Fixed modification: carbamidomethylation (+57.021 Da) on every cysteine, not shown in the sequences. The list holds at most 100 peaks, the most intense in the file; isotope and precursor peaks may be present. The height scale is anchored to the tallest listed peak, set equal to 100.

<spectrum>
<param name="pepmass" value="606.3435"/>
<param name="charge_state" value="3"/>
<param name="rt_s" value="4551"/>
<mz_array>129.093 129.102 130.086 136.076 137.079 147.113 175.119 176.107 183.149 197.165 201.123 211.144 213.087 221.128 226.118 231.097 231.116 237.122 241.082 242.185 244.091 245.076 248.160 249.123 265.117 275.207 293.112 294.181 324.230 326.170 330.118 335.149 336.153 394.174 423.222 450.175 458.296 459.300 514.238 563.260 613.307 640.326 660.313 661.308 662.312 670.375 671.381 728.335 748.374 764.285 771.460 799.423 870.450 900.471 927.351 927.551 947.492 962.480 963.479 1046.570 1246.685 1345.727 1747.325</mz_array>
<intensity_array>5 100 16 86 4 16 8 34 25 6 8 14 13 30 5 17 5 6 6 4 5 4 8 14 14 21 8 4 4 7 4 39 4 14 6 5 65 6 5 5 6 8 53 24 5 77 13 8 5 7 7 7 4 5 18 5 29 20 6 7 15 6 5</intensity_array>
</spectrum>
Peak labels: y1-H2O at 129.102 | y1-NH3 at 130.086 | imm. Y at 136.076 | imm. Y+i at 137.079 | y1 at 147.113 | b2 at 242.185 | y2 at 275.207 | y5 at 640.326 | b7 at 771.460 | b9 at 927.551 | y8 at 947.492 | y9 at 1046.570 | y11 at 1246.685 | y12 at 1345.727
Possible sequences:
#1 KITEVSLVGHLSYDKK (confidence 0.99)
Mods: none
Elemental formula: C82H137N21O25
Precursor error: -0.4 ppm
Order taken from the database: K1-I2, T3-E4, S6-L7, H10-L11, S12-D14

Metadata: The digesting enzyme was trypsin. The instrument used was Q Exactive Plus.